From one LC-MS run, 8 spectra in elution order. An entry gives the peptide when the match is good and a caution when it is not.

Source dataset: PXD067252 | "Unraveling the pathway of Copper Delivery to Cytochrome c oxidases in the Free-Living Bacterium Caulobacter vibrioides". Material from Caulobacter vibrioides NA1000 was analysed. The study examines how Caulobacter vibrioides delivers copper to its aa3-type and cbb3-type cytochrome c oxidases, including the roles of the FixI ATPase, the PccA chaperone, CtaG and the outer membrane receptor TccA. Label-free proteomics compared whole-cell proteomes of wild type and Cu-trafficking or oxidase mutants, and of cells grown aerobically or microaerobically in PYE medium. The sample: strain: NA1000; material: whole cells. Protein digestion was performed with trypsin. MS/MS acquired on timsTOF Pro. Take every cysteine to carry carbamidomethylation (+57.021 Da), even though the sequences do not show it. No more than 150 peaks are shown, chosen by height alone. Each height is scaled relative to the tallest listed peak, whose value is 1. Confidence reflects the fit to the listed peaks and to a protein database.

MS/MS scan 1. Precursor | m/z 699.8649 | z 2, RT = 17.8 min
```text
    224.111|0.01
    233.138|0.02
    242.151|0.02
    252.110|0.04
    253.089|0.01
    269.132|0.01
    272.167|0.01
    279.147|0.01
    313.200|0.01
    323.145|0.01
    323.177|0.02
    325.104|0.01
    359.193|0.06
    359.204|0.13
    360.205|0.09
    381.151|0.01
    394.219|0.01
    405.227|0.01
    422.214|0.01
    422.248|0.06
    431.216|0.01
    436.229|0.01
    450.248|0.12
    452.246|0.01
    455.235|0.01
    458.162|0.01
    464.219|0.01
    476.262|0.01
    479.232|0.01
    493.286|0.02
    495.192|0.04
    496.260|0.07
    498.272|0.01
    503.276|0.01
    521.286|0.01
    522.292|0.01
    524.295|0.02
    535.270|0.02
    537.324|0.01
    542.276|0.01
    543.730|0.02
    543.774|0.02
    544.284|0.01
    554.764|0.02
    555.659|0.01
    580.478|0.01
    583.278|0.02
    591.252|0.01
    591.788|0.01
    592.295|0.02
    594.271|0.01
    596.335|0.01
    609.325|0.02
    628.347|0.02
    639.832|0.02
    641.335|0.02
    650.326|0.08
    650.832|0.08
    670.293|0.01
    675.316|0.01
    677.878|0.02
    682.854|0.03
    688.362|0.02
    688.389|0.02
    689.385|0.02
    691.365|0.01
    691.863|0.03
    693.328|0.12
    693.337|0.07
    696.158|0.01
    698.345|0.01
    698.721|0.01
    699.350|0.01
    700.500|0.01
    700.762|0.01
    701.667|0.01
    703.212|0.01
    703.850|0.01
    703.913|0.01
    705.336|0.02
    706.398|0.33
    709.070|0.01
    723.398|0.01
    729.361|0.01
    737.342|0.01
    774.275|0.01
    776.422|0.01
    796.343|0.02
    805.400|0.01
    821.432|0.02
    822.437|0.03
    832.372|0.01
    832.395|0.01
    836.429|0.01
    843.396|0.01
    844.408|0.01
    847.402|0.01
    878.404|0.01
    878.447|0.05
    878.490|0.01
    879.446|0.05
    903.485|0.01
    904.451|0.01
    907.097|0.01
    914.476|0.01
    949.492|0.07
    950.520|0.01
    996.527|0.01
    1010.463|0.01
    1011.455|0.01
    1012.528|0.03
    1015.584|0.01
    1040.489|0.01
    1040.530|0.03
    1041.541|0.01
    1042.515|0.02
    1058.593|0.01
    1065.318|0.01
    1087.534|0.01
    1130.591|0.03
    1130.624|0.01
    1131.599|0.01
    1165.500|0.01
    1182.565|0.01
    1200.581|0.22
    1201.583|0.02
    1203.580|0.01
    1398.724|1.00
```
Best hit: VVGGHAGDPLHPSR
Probability: 0.99
Assignments:
ion	m/z
y3	359.204
y4	496.260
y6	706.398
y7	821.432
y8	878.447
y9	949.492
y10^2	543.774
y12	1200.581
y13^2	650.326
b5	450.248
b6	521.286
b8	693.328
b11	1040.530
y4-NH3	479.232
y6-H2O	688.389
y6-NH3	689.385
y8-NH3^2	431.216
y10-NH3^2	535.270
y12-H2O	1182.565
y12-H2O^2	591.788
y12-NH3^2	592.295
y13-H2O^2	641.335
b6-H2O	503.276
b8-H2O	675.316
a5	422.248
a6	493.286
a11	1012.528
prec-NH3^2	691.365
prec	1398.724
int. GGH	252.110
int. GGHA	323.145
int. HAGD	381.151
y13^2+i	650.832
y8+i	879.446
b11+i	1041.541
y12+i	1201.583

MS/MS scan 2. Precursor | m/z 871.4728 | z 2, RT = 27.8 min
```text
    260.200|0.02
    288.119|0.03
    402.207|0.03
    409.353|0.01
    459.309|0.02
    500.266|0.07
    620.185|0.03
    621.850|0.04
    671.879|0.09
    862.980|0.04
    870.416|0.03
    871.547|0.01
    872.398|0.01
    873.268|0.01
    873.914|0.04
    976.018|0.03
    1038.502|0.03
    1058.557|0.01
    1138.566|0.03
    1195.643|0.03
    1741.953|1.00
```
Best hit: ATDIVLASRPSNQELK
Probability: 0.60
Assignments:
ion	m/z
y2	260.200
y9	1058.557
y11^2	621.850
b3	288.119
b5	500.266
prec	1741.953

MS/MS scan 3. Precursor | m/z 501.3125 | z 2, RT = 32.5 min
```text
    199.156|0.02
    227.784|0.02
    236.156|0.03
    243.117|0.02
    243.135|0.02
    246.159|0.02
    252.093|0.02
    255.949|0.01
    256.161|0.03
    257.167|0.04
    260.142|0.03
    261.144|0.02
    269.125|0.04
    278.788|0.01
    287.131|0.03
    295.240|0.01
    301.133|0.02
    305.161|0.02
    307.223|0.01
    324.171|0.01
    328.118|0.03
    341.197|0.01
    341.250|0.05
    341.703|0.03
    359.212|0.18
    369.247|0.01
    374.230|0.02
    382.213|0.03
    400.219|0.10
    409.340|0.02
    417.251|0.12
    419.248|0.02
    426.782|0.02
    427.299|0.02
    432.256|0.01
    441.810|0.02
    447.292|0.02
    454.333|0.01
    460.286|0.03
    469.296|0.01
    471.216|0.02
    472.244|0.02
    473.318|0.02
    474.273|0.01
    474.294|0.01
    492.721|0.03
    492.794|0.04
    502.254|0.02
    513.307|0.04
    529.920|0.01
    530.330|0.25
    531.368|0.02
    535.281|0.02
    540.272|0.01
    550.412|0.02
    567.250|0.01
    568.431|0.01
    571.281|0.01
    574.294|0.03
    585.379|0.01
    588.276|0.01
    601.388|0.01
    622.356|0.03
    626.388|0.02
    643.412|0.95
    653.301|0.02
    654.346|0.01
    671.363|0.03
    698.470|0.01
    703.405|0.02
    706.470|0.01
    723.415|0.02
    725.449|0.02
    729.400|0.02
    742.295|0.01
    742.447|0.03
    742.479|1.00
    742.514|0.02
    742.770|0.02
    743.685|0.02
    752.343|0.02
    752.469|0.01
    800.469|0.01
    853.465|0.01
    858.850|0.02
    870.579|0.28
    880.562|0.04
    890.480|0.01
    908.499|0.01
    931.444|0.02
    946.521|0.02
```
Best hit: MKVILLER
Probability: 0.99
Assignments:
ion	m/z
y3	417.251
y4	530.330
y5	643.412
y6	742.479
y7	870.579
b2	260.142
b3	359.212
b5	585.379
b6	698.470
y2-NH3	287.131
y3-NH3	400.219
y4-NH3	513.307
y5-NH3	626.388
y6-NH3	725.449
y7-H2O^2	426.782
b2-NH3	243.117
b3-H2O	341.197
prec-NH3^2	492.794
int. LE	243.135

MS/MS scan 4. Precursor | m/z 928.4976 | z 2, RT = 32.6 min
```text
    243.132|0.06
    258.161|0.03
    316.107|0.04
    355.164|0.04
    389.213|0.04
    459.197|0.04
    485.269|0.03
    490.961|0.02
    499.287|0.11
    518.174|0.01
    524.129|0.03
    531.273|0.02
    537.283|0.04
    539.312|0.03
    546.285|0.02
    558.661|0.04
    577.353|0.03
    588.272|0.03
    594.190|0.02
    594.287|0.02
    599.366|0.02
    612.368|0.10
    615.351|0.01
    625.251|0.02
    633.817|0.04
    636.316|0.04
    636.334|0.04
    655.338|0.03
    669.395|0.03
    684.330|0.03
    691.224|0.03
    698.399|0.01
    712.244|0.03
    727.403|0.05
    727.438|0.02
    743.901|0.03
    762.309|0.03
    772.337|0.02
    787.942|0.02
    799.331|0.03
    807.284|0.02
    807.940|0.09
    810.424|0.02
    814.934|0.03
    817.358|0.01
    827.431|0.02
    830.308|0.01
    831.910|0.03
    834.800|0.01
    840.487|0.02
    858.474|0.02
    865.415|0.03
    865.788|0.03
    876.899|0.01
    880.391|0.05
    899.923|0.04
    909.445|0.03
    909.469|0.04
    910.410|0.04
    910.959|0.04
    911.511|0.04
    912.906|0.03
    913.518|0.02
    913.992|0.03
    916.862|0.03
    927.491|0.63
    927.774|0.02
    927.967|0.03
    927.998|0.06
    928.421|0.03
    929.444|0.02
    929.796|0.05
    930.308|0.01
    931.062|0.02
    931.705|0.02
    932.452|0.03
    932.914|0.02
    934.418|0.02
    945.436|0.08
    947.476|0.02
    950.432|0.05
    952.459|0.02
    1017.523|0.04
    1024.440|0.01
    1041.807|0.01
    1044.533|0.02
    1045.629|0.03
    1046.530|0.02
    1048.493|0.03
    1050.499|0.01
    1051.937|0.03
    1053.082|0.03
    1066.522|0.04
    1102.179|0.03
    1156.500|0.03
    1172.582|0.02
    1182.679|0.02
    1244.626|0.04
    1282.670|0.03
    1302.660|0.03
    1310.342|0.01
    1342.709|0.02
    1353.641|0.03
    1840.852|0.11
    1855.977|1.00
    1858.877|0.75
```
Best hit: IEAGKLDIAPTQEDLSR
Probability: 0.90
Assignments:
ion	m/z
y11	1244.626
b2	243.132
b5	499.287
b6	612.368
b7	727.403
b8	840.487
b9	911.511
prec	1855.977

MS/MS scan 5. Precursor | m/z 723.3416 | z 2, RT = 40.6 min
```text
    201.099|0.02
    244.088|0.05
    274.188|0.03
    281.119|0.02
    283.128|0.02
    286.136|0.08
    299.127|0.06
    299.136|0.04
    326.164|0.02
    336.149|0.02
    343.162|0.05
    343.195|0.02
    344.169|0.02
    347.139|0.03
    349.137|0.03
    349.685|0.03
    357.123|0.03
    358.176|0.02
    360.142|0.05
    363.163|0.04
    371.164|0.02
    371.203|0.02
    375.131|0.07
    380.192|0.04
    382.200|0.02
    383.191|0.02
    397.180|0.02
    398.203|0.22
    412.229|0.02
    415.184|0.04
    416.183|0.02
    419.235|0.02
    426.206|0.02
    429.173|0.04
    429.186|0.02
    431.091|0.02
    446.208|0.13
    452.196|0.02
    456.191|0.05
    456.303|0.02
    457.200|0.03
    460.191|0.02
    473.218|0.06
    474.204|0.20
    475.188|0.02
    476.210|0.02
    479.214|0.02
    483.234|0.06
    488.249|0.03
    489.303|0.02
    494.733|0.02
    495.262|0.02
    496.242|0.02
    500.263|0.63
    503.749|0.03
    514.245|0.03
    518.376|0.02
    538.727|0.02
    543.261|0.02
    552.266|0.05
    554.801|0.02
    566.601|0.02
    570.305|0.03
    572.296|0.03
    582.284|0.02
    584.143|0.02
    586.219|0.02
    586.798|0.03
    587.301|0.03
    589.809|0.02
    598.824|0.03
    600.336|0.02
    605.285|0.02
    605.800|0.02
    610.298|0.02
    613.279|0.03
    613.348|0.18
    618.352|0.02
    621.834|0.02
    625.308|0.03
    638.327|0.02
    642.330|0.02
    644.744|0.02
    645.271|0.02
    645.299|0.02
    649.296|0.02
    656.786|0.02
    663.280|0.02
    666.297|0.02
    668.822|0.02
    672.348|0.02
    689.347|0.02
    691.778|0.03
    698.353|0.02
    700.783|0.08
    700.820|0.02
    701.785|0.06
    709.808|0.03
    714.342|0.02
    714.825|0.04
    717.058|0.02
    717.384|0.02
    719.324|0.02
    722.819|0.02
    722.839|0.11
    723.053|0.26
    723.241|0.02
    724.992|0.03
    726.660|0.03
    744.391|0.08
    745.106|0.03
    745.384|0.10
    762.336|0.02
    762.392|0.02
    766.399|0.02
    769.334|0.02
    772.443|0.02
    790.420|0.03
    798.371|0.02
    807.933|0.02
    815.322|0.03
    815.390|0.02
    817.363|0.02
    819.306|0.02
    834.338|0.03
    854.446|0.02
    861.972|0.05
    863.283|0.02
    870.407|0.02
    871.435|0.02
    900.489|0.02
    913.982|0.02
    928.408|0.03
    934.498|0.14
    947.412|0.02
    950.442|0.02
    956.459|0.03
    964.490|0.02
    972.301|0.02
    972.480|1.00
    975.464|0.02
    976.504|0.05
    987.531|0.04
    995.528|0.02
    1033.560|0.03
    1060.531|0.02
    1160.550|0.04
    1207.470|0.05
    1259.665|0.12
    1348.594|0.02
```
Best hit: VGEGMPMMIPPMR
Probability: 0.99
Assignments:
ion	m/z
y4	500.263
y5	613.348
y6	744.391
y8	972.480
y9^2	552.266
y10	1160.550
y11^2	645.299
b3	286.136
b4	343.162
b5	474.204
y4-NH3	483.234
b5-H2O	456.191
b8-H2O	815.322
b9-H2O	928.408
a5	446.208
prec-H2O^2	714.342
prec-NH3^2	714.825
int. MPM	360.142
int. GEGM	375.131

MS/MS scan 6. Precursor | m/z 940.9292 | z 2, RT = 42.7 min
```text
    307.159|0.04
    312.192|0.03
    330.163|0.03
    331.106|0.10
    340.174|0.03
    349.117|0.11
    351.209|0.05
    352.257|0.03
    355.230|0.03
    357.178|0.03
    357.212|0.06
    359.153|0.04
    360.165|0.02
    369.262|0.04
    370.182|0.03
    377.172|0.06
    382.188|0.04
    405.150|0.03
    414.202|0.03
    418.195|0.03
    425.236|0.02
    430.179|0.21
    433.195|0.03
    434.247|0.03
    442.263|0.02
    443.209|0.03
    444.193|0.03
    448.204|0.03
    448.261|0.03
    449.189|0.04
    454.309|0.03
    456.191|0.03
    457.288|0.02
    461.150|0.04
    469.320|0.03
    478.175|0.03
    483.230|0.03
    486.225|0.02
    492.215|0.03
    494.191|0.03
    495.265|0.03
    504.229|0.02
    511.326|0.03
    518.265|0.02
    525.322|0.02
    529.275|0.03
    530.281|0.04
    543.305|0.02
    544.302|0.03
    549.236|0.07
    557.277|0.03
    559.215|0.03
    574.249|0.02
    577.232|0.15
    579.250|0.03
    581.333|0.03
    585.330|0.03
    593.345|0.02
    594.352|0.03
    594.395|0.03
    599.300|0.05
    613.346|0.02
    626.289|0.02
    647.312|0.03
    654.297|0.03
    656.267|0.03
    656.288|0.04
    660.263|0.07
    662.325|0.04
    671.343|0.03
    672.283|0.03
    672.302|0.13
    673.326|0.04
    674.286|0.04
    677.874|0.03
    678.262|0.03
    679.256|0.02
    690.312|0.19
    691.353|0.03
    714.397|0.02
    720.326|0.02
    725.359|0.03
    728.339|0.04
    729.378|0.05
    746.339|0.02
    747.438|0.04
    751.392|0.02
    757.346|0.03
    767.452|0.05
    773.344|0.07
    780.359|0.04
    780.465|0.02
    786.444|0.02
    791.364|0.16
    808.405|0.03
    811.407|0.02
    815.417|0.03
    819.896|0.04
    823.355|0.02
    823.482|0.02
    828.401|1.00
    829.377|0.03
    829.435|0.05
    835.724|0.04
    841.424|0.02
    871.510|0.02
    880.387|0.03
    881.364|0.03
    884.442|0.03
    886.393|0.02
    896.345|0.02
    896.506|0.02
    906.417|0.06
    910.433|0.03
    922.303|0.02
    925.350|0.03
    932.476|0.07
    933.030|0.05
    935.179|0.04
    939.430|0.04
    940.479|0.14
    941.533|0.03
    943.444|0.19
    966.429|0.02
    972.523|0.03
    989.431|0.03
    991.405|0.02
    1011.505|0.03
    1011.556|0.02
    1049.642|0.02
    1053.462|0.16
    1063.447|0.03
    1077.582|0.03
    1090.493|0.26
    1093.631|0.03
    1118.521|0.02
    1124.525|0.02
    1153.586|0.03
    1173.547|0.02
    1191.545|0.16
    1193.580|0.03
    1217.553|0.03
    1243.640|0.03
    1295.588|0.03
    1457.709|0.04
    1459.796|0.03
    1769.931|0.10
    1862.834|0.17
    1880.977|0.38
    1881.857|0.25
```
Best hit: SCTVELTFDPPWDASR
Probability: 0.90
Assignments:
ion	m/z
y7	828.401
y8	943.444
y9	1090.493
y10	1191.545
b3	349.117
b5	577.232
b6	690.312
b7	791.364
b9	1053.462
y10-H2O	1173.547
y14-H2O^2	808.405
b3-H2O	331.106
b4-H2O	430.179
b5-H2O	559.215
b6-H2O	672.302
b7-H2O	773.344
a5	549.236
Another precursor seems to contribute: LLAAVVAEENPNLVLMGK [z=2] - y4 448.261, y8 871.510, b9 896.506, y11 1243.640

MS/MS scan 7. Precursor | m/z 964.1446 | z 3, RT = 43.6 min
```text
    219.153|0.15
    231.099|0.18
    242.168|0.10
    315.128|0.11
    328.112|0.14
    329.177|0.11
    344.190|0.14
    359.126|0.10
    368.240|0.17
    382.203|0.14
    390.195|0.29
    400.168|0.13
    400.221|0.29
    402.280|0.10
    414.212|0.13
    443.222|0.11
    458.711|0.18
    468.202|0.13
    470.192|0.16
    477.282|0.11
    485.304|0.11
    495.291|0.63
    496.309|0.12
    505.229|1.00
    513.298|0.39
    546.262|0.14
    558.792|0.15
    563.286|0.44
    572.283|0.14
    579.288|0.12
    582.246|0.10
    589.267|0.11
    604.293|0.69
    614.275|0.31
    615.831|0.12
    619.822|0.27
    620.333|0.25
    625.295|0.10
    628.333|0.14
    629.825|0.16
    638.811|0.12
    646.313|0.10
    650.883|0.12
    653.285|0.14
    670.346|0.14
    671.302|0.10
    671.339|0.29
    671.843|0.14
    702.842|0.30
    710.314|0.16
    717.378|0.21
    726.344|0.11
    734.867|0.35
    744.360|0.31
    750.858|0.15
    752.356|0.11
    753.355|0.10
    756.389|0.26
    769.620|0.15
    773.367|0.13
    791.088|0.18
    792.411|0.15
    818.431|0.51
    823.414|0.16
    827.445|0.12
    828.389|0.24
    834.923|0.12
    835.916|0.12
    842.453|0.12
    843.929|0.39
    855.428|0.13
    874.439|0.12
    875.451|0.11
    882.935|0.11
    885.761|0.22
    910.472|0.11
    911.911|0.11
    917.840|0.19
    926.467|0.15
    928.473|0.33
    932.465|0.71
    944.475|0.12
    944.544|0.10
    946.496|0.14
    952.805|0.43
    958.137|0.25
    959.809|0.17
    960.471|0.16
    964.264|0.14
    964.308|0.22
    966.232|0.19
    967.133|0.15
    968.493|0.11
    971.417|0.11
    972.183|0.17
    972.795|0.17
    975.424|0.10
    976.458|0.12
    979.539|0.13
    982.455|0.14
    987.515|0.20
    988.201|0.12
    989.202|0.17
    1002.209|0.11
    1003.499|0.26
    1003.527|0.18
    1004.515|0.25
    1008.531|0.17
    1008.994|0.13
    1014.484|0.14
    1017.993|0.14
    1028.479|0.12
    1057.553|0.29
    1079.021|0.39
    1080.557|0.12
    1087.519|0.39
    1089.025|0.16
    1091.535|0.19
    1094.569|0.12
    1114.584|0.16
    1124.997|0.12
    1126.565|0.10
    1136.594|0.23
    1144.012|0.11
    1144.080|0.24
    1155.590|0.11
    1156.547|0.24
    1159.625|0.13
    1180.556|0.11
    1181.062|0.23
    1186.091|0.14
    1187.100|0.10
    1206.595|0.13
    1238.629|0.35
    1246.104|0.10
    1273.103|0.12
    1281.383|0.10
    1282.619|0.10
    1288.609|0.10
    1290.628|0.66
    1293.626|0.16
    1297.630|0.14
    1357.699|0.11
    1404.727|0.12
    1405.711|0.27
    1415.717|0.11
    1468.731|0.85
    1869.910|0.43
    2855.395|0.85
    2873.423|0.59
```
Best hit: ALQSIDQTAQSITELSNSANTLVDGDAK
Probability: 0.99
Assignments:
ion	m/z
y4	390.195
y5	505.229
y6	604.293
y7	717.378
y8	818.431
y9	932.465
y10	1003.499
y13^2	646.313
y14^2	702.842
y17^2	874.439
y24^2	1246.104
b4	400.221
b5	513.298
b6	628.333
b7	756.389
b9	928.473
b13	1357.699
y20-NH3^2	1008.994
y23-H2O^2	1180.556
y23-NH3^2	1181.062
b4-H2O	382.203
b5-H2O	495.291
b9-H2O	910.472
b12-H2O	1238.629
b14-H2O	1468.731
b18-H2O	1869.910
prec-H2O^3	958.137

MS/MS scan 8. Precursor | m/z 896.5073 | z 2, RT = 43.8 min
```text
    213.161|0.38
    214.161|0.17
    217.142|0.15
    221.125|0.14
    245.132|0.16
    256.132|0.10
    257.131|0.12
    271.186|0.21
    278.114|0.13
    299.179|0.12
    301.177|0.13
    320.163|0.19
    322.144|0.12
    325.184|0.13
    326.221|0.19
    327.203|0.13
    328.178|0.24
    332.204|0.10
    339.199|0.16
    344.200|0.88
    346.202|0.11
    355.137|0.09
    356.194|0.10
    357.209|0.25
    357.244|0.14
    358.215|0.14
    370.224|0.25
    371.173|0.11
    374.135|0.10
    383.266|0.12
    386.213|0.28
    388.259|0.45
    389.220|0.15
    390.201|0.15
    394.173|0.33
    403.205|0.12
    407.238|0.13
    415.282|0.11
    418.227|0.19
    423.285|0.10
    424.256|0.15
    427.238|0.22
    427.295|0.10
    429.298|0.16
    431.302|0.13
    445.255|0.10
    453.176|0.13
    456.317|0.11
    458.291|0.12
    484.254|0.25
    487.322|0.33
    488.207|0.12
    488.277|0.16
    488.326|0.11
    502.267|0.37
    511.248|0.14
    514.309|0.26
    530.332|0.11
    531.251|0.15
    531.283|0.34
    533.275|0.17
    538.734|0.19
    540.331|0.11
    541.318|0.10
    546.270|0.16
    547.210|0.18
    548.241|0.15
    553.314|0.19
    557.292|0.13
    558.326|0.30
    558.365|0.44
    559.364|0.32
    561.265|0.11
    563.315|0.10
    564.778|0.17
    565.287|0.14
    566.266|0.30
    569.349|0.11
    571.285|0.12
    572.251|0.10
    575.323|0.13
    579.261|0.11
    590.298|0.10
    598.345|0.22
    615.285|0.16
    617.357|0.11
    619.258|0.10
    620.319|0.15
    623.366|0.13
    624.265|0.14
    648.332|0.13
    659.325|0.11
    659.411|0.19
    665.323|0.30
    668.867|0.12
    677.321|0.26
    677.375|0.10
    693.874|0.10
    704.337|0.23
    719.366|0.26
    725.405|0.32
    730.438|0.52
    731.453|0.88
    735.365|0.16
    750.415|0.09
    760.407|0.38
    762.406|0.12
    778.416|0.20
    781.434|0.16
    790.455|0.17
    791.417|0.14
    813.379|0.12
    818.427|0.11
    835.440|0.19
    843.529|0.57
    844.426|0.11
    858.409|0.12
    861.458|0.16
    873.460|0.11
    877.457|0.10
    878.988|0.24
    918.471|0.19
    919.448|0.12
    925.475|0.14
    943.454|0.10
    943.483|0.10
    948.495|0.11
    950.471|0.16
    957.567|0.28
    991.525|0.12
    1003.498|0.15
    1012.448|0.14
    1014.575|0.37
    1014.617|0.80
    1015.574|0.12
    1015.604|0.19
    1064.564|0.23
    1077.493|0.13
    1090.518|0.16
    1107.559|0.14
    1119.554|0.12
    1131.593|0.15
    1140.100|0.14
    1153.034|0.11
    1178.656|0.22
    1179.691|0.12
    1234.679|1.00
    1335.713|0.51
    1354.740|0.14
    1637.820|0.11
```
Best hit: VIMLTGYGNIATAVAAVK
Probability: 0.99
Assignments:
ion	m/z
y4	388.259
y5	487.322
y6	558.365
y7	659.411
y8	730.438
y9	843.529
y10	957.567
y11	1014.575
y13	1234.679
y14	1335.713
b2	213.161
b3	344.200
b5	558.326
b7	778.416
b8	835.440
y16-H2O^2	781.434
b5-H2O	540.331
b7-H2O	760.407
int. GYG	278.114
int. GNIA	356.194
int. IML	358.215
y5+i	488.326
y6+i	559.364
y11+i	1015.574